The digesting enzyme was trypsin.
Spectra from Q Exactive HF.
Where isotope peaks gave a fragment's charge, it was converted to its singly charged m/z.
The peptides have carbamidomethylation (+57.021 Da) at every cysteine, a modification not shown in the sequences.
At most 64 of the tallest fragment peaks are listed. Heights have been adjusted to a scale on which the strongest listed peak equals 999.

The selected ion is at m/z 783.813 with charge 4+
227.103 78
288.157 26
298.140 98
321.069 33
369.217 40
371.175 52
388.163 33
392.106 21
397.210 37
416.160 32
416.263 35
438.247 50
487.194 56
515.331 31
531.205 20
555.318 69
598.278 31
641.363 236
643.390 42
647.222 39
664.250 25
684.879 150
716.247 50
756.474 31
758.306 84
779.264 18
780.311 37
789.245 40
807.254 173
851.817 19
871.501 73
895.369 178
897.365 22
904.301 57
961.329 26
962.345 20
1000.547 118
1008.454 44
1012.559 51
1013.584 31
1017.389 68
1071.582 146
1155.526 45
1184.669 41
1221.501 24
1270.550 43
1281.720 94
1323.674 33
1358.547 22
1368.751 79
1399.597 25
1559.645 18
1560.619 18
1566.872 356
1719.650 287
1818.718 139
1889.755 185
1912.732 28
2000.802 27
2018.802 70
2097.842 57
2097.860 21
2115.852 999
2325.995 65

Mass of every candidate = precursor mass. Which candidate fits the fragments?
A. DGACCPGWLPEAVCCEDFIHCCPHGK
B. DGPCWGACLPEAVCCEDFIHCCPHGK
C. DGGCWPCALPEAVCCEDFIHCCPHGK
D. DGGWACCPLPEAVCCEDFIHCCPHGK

The answer is DGGWACCPLPEAVCCEDFIHCCPHGK, option D. Matched b and y ion counts: 17 for A, 17 for B, 17 for C and 21 for D.

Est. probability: 0.99
Peaks accounted for:
227.103 internal PE
298.140 internal PEA
321.069 internal CC
371.175 internal CPL
388.163 a_4
392.106 internal ACC
397.210 internal PEAV
416.160 b_4
438.247 y_4
487.194 b_5
531.205 internal CCPL
598.278 y_5
647.222 b_6
758.306 y_6
779.264 a_7
780.311 y_12++
789.245 b_7-H2O
807.254 b_7
851.817 y_13-NH3++
895.369 y_7
904.301 b_8
1008.454 y_8
1017.389 b_9
1155.526 y_9
1270.550 y_10
1399.597 y_11
1719.650 y_13
1818.718 y_14
1889.755 y_15
2000.802 y_16-H2O
2018.802 y_16
2097.842 y_17-H2O
2115.852 y_17
2325.995 y_19